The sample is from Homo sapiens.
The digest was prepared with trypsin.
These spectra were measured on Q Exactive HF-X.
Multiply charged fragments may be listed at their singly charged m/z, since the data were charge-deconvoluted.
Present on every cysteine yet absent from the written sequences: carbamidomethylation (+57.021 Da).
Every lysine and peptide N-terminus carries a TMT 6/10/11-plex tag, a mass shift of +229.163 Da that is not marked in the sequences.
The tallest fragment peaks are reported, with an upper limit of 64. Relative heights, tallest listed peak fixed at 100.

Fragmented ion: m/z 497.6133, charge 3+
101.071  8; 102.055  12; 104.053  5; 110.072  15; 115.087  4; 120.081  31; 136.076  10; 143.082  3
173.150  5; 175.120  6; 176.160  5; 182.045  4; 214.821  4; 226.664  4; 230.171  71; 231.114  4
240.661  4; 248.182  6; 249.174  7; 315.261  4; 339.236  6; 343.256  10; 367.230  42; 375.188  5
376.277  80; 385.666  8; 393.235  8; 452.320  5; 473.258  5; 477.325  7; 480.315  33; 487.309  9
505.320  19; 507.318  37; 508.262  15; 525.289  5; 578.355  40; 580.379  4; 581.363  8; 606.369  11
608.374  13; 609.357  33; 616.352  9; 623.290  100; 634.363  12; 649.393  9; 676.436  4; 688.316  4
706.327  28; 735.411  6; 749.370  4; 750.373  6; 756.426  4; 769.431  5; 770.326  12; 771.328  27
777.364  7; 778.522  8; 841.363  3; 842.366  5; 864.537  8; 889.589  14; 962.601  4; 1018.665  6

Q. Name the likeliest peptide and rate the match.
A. HLEFTEEK
Estimated probability: 99%

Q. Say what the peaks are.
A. 376.277 is y1; 505.320 is y2; 634.363 is y3; 735.411 is y4; 367.230 is b1; 480.315 is b2; 240.661 is b2++; 609.357 is b3; 756.426 is b4; 487.309 is y2-H2O; 616.352 is y3-H2O; 339.236 is a1; 452.320 is a2; 581.363 is a3; 102.055 is imm(E); 110.072 is imm(H); 120.081 is imm(F); 230.171 is tag ion

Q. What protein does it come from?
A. NEDD4-binding protein 2 (N4BP2, Q86UW6), residues 629 to 636.